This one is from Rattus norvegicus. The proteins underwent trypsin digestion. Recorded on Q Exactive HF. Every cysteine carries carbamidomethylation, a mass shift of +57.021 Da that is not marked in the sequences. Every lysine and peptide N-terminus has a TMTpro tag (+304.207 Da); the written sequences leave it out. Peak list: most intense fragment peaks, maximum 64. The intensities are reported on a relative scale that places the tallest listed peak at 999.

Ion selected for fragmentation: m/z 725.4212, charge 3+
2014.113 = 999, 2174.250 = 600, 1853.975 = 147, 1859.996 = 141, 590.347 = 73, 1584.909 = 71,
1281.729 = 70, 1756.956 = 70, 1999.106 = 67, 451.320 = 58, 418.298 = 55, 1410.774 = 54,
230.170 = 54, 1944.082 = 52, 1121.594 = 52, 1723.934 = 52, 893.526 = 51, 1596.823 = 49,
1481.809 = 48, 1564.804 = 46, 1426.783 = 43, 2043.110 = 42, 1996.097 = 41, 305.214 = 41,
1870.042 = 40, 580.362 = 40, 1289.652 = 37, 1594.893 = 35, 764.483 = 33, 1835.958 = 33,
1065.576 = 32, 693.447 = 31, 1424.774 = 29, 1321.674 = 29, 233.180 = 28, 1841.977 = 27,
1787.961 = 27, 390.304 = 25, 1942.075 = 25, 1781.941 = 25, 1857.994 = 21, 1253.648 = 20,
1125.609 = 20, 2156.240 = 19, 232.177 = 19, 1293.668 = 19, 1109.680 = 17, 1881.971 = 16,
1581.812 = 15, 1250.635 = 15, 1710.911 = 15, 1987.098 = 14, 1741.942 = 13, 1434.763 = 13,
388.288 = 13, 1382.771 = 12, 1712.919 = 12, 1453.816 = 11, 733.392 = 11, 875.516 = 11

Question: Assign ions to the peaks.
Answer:
* 305.21 = cleaved tag
* 390.30 = a1
* 418.30 = b1
* 451.32 = y1
* 580.36 = y2
* 590.35 = b3
* 693.45 = y3
* 764.48 = y4
* 875.52 = y5-H2O
* 893.53 = y5
* 1065.58 = y7
* 1109.68 = b5
* 1281.73 = b7
* 1382.77 = a8
* 1410.77 = b8
* 1453.82 = a9
* 1481.81 = b9
* 1584.91 = y9
* 1594.89 = b10
* 1723.93 = b11
* 1756.96 = y11
* 2174.25 = parent

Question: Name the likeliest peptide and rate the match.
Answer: IGN[Deamidated]SKGDEALEK
Confidence: 0.98

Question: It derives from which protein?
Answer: Phosphoserine aminotransferase (Psat1, A0A0G2KAC0), residues 307 to 318 (shared; other genes: 2).

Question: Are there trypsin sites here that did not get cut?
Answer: Total missed: 1 (after K5).

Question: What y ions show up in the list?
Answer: y1, y2, y3, y4, y5, y7, y9 and y11.